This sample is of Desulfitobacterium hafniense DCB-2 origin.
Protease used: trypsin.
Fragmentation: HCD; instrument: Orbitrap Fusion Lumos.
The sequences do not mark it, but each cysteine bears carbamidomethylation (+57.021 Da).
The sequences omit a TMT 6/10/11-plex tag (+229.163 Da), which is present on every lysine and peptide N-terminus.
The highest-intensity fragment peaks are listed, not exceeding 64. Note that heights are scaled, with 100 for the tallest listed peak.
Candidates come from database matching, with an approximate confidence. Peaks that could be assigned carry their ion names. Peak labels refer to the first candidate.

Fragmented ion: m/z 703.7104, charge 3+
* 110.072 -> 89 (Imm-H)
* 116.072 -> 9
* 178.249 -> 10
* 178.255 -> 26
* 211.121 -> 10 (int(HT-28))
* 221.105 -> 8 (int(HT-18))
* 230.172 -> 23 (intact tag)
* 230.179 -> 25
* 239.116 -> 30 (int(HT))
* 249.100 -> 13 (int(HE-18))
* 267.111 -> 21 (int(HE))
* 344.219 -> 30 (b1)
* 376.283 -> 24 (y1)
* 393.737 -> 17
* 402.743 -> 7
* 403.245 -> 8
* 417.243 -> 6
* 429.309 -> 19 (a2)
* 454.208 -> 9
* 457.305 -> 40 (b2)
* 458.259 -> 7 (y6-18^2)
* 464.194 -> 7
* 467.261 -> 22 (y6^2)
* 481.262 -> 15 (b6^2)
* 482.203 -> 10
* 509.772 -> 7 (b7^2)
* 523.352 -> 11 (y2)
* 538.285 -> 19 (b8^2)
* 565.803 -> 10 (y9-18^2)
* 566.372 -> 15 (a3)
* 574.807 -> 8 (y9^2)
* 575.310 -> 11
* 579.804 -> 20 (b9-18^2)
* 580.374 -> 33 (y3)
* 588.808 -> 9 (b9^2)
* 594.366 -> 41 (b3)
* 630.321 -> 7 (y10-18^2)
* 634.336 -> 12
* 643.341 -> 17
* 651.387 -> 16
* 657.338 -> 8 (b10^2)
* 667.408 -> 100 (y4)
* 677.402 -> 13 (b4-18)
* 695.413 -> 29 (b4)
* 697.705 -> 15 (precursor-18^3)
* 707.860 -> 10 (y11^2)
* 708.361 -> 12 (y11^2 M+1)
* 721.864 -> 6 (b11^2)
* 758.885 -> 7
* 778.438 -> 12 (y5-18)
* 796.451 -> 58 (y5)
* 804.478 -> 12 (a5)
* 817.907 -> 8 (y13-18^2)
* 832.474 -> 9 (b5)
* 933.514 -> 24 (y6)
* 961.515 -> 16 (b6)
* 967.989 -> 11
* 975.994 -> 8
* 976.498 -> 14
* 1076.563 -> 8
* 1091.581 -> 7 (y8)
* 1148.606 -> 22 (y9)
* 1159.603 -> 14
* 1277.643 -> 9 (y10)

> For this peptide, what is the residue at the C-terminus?
Residue: lysine (K).

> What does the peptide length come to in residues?
It has 15 residues.

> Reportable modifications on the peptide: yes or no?
No reportable modification.

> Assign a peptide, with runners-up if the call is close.
#1 NIHTHEGGTHESGFK, 0.99

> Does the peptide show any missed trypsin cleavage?
Missed cleavages: none.

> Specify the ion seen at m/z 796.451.
The peak at m/z 796.451 is the ion y5, which here means the last 5 residues (ESGFK), charge 1+.

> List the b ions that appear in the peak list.
b1, b2, b3, b4, b5, b6, b7, b8, b9, b10 and b11.